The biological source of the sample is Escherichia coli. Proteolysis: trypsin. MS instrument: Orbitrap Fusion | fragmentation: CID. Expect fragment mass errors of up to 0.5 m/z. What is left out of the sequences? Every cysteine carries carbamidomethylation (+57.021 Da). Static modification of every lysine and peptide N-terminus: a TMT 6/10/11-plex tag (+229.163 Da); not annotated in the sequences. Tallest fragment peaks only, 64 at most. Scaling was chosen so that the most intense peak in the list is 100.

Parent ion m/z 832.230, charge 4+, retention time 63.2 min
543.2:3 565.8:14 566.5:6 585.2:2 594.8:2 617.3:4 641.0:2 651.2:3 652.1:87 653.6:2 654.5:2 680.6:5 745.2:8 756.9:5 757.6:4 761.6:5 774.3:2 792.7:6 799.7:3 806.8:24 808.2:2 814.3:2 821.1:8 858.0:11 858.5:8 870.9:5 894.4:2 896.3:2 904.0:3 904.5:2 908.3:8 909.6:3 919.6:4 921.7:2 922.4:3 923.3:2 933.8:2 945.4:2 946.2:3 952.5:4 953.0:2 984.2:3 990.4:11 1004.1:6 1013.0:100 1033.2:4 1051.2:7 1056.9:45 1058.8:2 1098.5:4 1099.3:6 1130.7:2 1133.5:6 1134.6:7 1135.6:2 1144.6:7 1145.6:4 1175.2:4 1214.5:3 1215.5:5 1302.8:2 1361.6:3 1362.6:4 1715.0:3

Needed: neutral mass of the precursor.
By the relation M = (m/z − 1.00728) × 4, M is 3324.891 Da.

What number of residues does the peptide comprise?
A total of 24 residues.

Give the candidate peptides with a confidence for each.
QMQVGGKDPLVPEENDKTTVIALR 99%

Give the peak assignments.
1130.7 (y8), 565.8 (y8²⁺), 680.6 (y10²⁺), 1715.0 (y13), 858.0 (y13²⁺), 1013.0 (y16²⁺), 617.3 (b3), 1302.8 (b8), 652.1 (b8²⁺), 756.9 (b10²⁺), 806.8 (b11²⁺), 1098.5 (b16²⁺), 990.4 (y23³⁺ or b21³⁺)